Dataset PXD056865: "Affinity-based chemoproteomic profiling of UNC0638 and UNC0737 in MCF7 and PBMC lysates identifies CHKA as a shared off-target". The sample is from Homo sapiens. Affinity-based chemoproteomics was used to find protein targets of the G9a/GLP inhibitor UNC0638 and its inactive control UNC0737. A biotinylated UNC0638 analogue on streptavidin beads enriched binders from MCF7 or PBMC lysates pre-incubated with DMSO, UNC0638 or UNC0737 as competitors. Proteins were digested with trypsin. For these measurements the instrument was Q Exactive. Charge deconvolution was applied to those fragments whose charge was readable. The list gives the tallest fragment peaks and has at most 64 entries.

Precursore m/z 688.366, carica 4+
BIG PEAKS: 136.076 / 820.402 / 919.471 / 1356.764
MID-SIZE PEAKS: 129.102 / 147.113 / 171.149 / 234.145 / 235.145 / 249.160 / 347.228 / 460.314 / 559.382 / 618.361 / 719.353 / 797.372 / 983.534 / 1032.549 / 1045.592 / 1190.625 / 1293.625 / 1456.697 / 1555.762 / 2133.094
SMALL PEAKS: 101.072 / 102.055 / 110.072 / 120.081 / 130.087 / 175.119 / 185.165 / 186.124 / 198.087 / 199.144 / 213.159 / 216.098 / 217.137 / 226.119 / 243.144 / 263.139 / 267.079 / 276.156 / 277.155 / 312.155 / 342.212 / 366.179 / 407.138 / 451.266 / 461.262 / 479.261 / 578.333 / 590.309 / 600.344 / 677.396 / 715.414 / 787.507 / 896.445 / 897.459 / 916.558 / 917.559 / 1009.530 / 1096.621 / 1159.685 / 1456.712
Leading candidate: LYNKVPPNGLVVYCGTIVTEEGKEK (prob. 99%)
Mods: none
Formula: C124H200N30O38S
Monoisotopic mass: 2749.4361 Da
Intensity explained: 68%
Bonds covered: 16 of 24
Protein: Eukaryotic peptide chain release factor subunit 1 (ETF1, P62495)
Order not shown by the fragments: L1-Y2, N3-V5, P7-G9, G15-T16, E21-K23
Assigned peaks: 102.055 -> imm E, 129.102 -> y1-H2O, 130.087 -> y1-NH3, 136.076 -> imm Y, 147.113 -> y1, 171.149 -> int(VV-CO), 185.165 -> int(LV-CO), 186.124 -> int(GK), 199.144 -> int(VV), 213.159 -> int(LV), 235.145 -> int(VY-CO), 243.144 -> int(NK), 249.160 -> a2, 263.139 -> int(VY), 267.079 -> int(YC), 276.156 -> y2, 277.155 -> b2, 342.212 -> int(NKV), 366.179 -> int(PPNG), 479.261 -> int(PPNGL), 578.333 -> int(PPNGLV), 590.309 -> y5, 600.344 -> b5-H2O, 618.361 -> b5, 715.414 -> b6, 719.353 -> y6, 820.402 -> y7, 919.471 -> y8, 983.534 -> b9, 1009.530 -> y19-H2O(2+), 1032.549 -> y9, 1096.621 -> b10, 1190.625 -> y11, 1293.625 -> y12, 1456.697 -> y13, 1555.762 -> y14, 2133.094 -> y20